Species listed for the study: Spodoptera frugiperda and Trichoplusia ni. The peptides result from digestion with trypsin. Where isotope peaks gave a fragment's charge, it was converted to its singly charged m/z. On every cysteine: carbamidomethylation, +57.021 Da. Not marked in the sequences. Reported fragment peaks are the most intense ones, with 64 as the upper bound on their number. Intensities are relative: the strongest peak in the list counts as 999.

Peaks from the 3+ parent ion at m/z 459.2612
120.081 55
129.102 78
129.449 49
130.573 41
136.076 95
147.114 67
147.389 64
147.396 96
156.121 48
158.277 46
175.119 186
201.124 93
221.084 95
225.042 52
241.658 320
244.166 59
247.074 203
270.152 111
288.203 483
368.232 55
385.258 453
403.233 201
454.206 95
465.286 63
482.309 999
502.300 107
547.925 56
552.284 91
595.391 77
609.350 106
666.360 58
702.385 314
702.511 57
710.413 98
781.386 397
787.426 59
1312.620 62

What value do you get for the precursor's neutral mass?
The calculation (m/z − 1.00728) × 3 returns 1374.762 Da.

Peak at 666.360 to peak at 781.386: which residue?
Spacing 115.026 -> aspartate (D), residue mass 115.027.

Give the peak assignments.
y1+ +R 175.12
y2+ +L 288.20
y3+ +P 385.26
y4+ +P 482.31
y4++ 241.66
y5+ +L 595.39
y6+ +D 710.41
b4+ 454.21
b6+ +LV 666.36
b7+ +D 781.39
y3-NH3+ 368.23
y4-NH3+ 465.29
int(SL) 201.12

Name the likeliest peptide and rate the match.
- TQHSLVDLPPLR	0.99

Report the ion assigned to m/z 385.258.
The ion y3+ gives the peak at m/z 385.258; it corresponds to the last 3 residues (PLR), charge 1+.

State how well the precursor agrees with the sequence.
Compared with the calculated m/z (459.2613), the error amounts to -0.1 ppm.

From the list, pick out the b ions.
b4, b6 and b7.